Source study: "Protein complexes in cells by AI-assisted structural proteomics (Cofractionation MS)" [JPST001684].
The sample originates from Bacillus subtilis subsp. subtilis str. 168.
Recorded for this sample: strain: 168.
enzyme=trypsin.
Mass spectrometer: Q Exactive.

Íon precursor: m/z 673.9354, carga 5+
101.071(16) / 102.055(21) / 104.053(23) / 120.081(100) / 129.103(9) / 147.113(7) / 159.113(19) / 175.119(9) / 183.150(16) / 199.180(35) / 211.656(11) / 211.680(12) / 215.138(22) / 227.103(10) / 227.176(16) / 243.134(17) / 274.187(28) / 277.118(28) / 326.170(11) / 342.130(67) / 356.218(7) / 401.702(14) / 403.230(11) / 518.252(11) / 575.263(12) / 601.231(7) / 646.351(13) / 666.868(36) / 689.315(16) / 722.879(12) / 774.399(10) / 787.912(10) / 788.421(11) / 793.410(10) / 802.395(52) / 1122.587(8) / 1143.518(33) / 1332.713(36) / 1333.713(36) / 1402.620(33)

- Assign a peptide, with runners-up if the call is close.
  SHHNVGGLPEDMQFELIEPLN(deam)TLFKDEVR
ID confidence: 0.90
Other candidates: none

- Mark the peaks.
  Q immonium	101.071
E immonium	102.055
M immonium	104.053
F immonium	120.081
y1	175.119
int LI-CO	199.180
int TL	215.138
int PE	227.103
int LI	227.176
int EL	243.134
y2	274.187
int FE	277.118
int PLN(deam)	326.170
int PED	342.130
int ELI	356.218
b8^2+	401.702
y3	403.230
y4	518.252
b5	575.263
int PEDMQ	601.231
y5	646.351
y11^2+	666.868
b7	689.315
y12-NH3^2+	722.879
a8	774.399
y13^2+	787.912
y13^2+ iso1	788.421
y6	793.410
b8	802.395
y9	1122.587
b11	1143.518
y11	1332.713
y11 iso1	1333.713
b13	1402.620

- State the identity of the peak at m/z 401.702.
  m/z 401.702 is assigned as b8^2+, that is, the first 8 residues (SHHNVGGL), charge 2+.

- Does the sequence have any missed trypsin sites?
  After K25; 1 in total.